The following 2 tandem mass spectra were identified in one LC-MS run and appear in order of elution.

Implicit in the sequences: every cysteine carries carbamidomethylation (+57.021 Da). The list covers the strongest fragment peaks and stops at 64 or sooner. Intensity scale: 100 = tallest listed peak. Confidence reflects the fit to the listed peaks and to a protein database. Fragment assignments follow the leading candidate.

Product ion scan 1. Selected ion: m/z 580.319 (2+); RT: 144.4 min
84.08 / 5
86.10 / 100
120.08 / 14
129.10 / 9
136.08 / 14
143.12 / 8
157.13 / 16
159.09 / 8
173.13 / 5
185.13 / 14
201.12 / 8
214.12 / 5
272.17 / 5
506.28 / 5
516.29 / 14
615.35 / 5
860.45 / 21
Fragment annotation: 272.17 = y2 +PR; 516.29 = y4 +PF; 615.35 = y5 +V; 860.45 = y7 +NM; 201.12 = b2 +LS; 173.13 = a2; 214.12 = int. VN; 86.10 = imm(L/I); 120.08 = imm(F)
Sequence: LSVNMVPFPR
Match probability: 0.98
Mods: none; Explained intensity: 69%

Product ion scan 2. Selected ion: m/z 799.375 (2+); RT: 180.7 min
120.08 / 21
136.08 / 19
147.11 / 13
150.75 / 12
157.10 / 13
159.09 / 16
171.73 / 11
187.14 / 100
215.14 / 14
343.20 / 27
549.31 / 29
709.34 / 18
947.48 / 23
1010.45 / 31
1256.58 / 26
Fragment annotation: 147.11 = y1 +K; 549.31 = y5; 709.34 = y6 +C; 1010.45 = y8 +DW; 1256.58 = y10 +FV; 120.08 = imm(F); 159.09 = imm(W)
Sequence: NVQFVDWCPTGFK
Match probability: 0.90
Mods: only the fixed ones; Explained intensity: 41%

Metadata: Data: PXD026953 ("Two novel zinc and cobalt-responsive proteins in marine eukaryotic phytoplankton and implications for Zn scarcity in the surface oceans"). The sample: organism: Thalassiosira pseudonana; strain: CCMP1335; material: whole cells; treatment: zinc added (no cobalt); time: log phase; medium: EDTA-buffered trace metal seawater medium. Proteins were subjected to digestion with trypsin. The measurements were made on Q Exactive.